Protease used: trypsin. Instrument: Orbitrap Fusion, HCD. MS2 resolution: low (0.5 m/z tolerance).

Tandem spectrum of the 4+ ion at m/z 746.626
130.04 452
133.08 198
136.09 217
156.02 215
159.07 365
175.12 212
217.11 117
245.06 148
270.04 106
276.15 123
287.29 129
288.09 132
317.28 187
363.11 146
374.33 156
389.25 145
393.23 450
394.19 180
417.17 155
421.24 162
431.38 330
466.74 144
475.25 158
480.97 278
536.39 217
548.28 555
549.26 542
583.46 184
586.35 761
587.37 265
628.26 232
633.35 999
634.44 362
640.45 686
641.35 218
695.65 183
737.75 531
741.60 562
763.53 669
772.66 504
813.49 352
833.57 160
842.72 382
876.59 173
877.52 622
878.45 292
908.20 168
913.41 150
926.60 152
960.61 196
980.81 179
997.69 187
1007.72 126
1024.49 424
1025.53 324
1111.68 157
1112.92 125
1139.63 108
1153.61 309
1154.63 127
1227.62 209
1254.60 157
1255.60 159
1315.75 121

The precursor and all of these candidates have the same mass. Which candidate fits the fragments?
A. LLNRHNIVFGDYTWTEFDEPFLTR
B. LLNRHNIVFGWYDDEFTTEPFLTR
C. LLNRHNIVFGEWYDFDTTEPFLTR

Candidate A: LLNRHNIVFGDYTWTEFDEPFLTR. Matched b and y ions stand at 21 for A, 14 for B and 16 for C.

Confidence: very high, 99%
Interpreted peaks:
y(5)	633.35
b(11)^2+	640.45
b(13)-18^2+	763.53
y(7)	877.52
b(18)^3+	741.60
b(13)^2+	772.66
y(8)	1024.49
imm W	159.07
b(7)^2+	431.38
y(8) M+1	1025.53
y(9)	1153.61
y(7) M+1	878.45
b(8)^2+	480.97
y(4)	536.39
imm Y	136.09
y(1)	175.12
b(8)	960.61
y(5)^2+	317.28
b(16)^2+	980.81
a(7)	833.57
b(18)^2+	1111.68
y(10)	1254.60
y(3)	389.25
y(9) M+1	1154.63
y(2)	276.15